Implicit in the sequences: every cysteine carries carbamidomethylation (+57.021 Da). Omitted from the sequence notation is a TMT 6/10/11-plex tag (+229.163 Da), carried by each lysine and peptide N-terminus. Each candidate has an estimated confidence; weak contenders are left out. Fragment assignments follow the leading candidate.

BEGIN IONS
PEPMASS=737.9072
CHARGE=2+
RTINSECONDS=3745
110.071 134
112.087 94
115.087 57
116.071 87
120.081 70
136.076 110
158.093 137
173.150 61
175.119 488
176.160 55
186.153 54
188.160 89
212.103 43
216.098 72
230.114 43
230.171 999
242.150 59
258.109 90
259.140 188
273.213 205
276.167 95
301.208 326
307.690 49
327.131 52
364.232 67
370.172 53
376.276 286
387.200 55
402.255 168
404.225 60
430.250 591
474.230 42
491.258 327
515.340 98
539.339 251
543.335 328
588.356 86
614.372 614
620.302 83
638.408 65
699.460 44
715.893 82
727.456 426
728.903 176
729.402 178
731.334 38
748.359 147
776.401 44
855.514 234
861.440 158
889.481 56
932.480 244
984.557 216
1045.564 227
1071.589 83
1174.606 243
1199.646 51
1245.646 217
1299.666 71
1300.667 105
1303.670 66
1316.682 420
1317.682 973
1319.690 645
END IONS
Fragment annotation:
175.12	y1
276.17	y2
404.23	y3
491.26	y4
620.30	y5
748.36	y6
861.44	y7
932.48	y8
1045.56	y9
1174.61	y10
301.21	b1
430.25	b2
543.34	b3
614.37	b4
727.46	b5
855.51	b6
984.56	b7
1071.59	b8
1199.65	b9
158.09	y1-17
259.14	y2-17
387.20	y3-17
474.23	y4-17
731.33	y6-17
273.21	a1
402.26	a2
515.34	a3
699.46	a5
728.90	prec-18^2
212.10	QT-18 internal
216.10	SQ internal
230.11	QT internal
242.15	LQ internal
258.11	QE internal
112.09	imm. R-17
230.17	whole tag
729.40	prec-18^2+i
Rank 1: AELALQESQTR [almost certain]
Chemical formula: C59[13C]4H108N17[15N]O22
Theoretical neutral mass: 1473.7990 Da
Precursor error: +0.6 ppm
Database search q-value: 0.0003
Precursor neutral mass: 1473.800 Da

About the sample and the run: Organism(s): Synechococcus elongatus PCC 7942 = FACHB-805. Recorded for this sample: strain: PCC 7942; time: dawn; extract: insoluble pellet fraction. Digestion of the proteins employed trypsin. The spectra come from Orbitrap Fusion Lumos, and fragmentation was by HCD.